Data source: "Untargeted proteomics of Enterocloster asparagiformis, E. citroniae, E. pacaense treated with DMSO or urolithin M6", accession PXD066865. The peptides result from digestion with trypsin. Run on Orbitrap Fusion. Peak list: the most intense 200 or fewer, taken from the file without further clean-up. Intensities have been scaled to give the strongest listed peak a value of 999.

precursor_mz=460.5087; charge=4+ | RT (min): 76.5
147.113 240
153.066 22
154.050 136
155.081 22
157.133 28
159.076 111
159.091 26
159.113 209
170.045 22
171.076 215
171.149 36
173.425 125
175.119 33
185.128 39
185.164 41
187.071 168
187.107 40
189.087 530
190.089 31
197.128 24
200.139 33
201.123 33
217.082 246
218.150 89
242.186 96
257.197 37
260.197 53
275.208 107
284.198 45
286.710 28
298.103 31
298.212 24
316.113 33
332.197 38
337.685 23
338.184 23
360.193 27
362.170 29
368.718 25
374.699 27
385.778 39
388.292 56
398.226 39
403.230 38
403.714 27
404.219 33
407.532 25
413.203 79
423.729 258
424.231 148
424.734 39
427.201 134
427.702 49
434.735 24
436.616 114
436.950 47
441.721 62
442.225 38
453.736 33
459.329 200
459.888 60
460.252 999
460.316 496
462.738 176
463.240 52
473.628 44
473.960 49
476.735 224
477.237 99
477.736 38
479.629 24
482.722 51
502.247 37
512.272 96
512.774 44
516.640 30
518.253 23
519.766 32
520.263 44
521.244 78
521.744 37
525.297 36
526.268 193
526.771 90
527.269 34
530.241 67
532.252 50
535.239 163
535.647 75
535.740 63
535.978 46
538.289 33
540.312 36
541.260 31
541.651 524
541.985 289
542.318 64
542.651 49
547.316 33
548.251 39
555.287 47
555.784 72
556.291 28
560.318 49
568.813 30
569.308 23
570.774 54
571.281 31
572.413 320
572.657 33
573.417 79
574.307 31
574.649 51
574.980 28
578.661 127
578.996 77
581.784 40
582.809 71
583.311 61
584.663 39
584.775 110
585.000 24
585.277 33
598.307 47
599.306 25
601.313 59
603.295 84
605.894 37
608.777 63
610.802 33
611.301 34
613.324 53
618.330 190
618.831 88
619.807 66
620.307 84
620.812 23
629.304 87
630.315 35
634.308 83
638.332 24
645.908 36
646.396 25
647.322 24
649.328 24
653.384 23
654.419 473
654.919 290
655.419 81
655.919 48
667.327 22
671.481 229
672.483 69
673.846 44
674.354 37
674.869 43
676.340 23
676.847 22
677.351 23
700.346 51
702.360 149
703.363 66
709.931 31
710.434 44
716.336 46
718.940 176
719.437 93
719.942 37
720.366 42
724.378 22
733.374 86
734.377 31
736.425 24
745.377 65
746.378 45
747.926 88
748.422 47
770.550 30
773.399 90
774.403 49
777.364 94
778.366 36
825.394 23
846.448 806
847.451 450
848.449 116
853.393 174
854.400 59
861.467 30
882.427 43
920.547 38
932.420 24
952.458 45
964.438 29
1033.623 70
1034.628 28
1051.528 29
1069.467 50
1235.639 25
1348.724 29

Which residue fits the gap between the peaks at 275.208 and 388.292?
For a gap of 113.084, the match is leucine or isoleucine (L/I), with residue mass 113.084.

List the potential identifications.
SEGEEPFRHVVIALKK (very strong, 99%)

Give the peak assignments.
* 147.113 = y1+
* 275.208 = y2+
* 388.292 = y3+
* 572.413 = y5+
* 286.710 = y5++
* 671.481 = y6+
* 770.550 = y7+
* 385.778 = y7++
* 605.894 = y10++
* 654.419 = y11++
* 436.616 = y11+++
* 718.940 = y12++
* 479.629 = y12+++
* 541.651 = y14+++
* 584.663 = y15+++
* 217.082 = b2+
* 1069.467 = b9+
* 535.239 = b9++
* 584.775 = b10++
* 634.308 = b11++
* 257.197 = y2-H2O+
* 645.908 = y11-NH3++
* 709.931 = y12-H2O++
* 710.434 = y12-NH3++
* 189.087 = a2+
* 284.198 = int. VIA
* 298.103 = int. EGE-H2O
* 298.212 = int. IAL
* 316.113 = int. EGE
* 538.289 = int. PFRH
* 736.425 = int. PFRHVV
* 190.089 = a2+ isotope
* 436.950 = y11+++ isotope
* 535.740 = b9++ isotope
* 541.985 = y14+++ isotope
* 542.318 = y14+++ 2nd isotope
* 542.651 = y14+++ 3rd isotope
* 573.417 = y5+ isotope
* 585.000 = y15+++ isotope
* 585.277 = b10++ isotope
* 654.919 = y11++ isotope
* 655.419 = y11++ 2nd isotope
* 655.919 = y11++ 3rd isotope
* 672.483 = y6+ isotope
* 719.437 = y12++ isotope
* 719.942 = y12++ 2nd isotope

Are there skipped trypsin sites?
n = 2; after R8 and K15.

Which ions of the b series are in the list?
b2, b9, b10 and b11.

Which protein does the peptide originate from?
RNA-binding protein KhpB (khpB, A0A3E2V1K7, Enterocloster citroniae), residues 192 to 207 (other genes whose proteins hold it: 2).